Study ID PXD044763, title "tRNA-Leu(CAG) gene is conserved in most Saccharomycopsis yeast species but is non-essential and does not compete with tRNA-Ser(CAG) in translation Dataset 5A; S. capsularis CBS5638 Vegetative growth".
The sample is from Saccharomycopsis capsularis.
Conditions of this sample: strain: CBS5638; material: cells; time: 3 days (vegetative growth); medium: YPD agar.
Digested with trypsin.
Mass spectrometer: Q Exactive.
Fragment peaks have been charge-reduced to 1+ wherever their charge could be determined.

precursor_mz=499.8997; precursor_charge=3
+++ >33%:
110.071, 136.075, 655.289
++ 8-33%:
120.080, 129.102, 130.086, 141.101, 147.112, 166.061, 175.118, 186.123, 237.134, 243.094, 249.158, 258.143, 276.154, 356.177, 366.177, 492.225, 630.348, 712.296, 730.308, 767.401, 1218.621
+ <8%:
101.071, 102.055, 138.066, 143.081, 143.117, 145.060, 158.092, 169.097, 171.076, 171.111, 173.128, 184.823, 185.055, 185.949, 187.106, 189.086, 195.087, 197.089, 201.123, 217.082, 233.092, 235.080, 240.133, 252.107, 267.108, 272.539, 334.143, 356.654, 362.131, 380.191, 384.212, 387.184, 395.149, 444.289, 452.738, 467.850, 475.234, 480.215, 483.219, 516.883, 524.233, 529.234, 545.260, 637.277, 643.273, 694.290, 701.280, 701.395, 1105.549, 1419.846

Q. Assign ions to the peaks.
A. 147.112 is y1 +K, 276.154 is y2 +E, 492.225 is y4 +SE, 655.289 is y5 +Y, 237.134 is b2 +VH, 366.177 is b3 +E, 529.234 is b4 +Y, 643.273 is b5 +N, 730.308 is b6 +S, 129.102 is y1-H2O, 130.086 is y1-NH3, 258.143 is y2-H2O, 387.184 is y3-H2O, 637.277 is y5-H2O, 712.296 is b6-H2O, 356.654 is b6-H2O++, 173.128 is int. SI-CO, 189.086 is int. SE-CO, 201.123 is int. SI, 217.082 is int. SE, 267.108 is int. HE, 102.055 is imm(E), 110.071 is imm(H), 136.075 is imm(Y)

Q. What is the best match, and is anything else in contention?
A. VHEYNSIYSEEK (99%)

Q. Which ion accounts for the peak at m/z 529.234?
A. The ion b4 accounts for m/z 529.234: the first 4 residues (VHEY), charge 1+.

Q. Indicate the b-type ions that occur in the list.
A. b2, b3, b4, b5 and b6.